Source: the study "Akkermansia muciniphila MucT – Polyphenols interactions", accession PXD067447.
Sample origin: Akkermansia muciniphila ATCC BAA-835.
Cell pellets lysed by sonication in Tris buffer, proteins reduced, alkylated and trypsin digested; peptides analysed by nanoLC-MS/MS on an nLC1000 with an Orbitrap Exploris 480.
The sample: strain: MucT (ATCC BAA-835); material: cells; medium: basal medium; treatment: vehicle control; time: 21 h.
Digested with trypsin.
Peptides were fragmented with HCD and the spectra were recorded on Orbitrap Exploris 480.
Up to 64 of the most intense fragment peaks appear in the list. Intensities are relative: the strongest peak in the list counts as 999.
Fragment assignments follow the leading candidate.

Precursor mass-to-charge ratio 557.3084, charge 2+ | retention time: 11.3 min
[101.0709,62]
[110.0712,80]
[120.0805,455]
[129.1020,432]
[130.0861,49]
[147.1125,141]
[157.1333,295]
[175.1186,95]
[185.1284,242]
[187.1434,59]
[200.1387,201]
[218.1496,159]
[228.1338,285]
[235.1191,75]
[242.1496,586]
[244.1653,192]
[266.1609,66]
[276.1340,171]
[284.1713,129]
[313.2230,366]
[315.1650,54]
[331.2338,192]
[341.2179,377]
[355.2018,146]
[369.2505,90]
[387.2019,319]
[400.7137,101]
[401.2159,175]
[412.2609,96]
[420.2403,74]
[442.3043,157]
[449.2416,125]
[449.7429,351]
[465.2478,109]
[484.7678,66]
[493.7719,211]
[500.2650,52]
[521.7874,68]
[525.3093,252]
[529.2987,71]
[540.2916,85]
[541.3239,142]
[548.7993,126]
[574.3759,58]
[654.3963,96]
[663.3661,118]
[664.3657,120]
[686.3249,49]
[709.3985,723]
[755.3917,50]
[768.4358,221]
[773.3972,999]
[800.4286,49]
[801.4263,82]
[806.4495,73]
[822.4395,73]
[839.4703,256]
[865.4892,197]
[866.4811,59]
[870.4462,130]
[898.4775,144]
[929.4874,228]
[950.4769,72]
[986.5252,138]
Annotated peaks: 147.1125 y1, 244.1653 y2, 773.3972 y6, 387.2019 y6++, 929.4874 y8, 465.2478 y8++, 521.7874 y9++, 185.1284 b2, 242.1496 b3, 341.2179 b4, 870.4462 b8, 129.1020 y1-H2O, 130.0861 y1-NH3, 709.3985 y6-CH4SO, 755.3917 y6-H2O, 355.2018 y6-CH4SO++, 865.4892 y8-CH4SO, 806.4495 b8-CH4SO, 950.4769 b9-NH3, 157.1333 a2, 313.2230 a4, 525.3093 precursor-CH4SO++, 548.7993 precursor-NH3++, 500.2650 VPM(+15.99)R internal
Ranked matches:
1. ALGVPM(+15.99)REPK [confident, 99%]
Precursor mass error: +0.9 ppm; Intensity explained: 54%; Backbone bonds with an ion: 6 of 9; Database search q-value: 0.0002; Protein match: Large ribosomal subunit protein uL5 (rplE, B2UQM3); Order not shown by the fragments: P5-E8